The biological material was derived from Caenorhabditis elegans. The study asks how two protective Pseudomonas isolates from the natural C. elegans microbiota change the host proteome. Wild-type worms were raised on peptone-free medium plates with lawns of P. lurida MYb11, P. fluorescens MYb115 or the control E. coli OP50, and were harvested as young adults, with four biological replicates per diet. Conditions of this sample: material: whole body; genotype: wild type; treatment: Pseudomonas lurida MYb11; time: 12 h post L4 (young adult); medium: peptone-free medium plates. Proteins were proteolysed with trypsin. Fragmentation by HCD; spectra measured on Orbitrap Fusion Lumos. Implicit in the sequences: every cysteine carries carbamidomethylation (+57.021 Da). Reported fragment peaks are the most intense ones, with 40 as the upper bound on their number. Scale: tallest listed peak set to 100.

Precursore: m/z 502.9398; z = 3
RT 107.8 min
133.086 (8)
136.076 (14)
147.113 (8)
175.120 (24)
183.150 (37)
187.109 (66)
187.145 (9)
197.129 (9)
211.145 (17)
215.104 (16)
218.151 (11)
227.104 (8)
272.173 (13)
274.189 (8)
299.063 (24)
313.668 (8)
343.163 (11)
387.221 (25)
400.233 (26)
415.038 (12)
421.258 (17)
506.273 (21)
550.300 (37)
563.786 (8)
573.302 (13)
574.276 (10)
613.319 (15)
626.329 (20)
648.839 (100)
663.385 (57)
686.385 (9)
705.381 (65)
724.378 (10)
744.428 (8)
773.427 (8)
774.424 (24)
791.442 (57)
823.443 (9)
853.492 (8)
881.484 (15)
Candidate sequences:
1. PLAVDLLHPEPQR plus a sodium ion in place of a proton (+21.982 Da), site not determined (highly likely)
Precursor neutral mass: 1505.798 Da
Peaks accounted for:
175.120 → y1
183.150 → a2
211.145 → b2
313.668 → y5^2+
400.233 → y3
563.786 → y9^2+
613.319 → y10^2+
626.329 → y5
648.839 → y11^2+
705.381 → y12^2+
744.428 → b7
853.492 → a8
881.484 → b8